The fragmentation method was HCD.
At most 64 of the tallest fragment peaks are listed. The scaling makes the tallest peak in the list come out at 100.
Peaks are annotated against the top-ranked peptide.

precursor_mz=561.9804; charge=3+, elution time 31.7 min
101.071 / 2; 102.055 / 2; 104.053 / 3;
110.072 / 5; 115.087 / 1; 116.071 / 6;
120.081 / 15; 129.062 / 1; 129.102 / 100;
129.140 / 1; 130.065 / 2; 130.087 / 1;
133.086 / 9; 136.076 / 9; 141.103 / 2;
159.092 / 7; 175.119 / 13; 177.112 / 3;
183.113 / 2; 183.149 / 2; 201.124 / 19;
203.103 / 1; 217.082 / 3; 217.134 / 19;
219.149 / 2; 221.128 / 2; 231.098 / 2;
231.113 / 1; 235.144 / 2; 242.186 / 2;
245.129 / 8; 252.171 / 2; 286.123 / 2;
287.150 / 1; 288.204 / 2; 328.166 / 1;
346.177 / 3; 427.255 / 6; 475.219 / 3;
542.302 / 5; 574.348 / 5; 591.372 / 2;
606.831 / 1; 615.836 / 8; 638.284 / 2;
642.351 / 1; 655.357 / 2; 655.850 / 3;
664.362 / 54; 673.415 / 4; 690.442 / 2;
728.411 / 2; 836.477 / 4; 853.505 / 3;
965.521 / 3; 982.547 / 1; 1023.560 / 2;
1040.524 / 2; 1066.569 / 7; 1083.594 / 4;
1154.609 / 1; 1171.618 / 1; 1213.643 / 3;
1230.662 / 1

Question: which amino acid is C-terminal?
R, arginine.

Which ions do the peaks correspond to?
102.055 Imm-E; 120.081 Imm-F; 136.076 Imm-Y; 175.119 y1; 201.124 a2; 203.103 int(TE-CO); 217.134 int(PF-CO); 231.098 int(TE); 242.186 int(LK); 245.129 int(PF); 288.204 y2; 328.166 int(PFT-H2O); 346.177 int(PFT); 427.255 y6++; 475.219 int(PFTE); 542.302 y8++; 574.348 y4-NH3; 591.372 y4; 606.831 y9-H2O++; 615.836 y9++; 638.284 int(PFTEY); 655.357 y10-H2O++; 655.850 y10-NH3++; 664.362 y10++; 673.415 y5-NH3; 690.442 y5; 728.411 y11++; 836.477 y6-NH3; 853.505 y6; 965.521 y7-NH3; 982.547 y7; 1066.569 y8-NH3; 1083.594 y8; 1213.643 y9-NH3; 1230.662 y9

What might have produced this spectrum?
#1 DLKPFTEYVFRIR (confidence 99%)

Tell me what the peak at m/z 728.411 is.
The identity of the m/z 728.411 peak is y11++: the last 11 residues (KPFTEYVFRIR), charge 2+.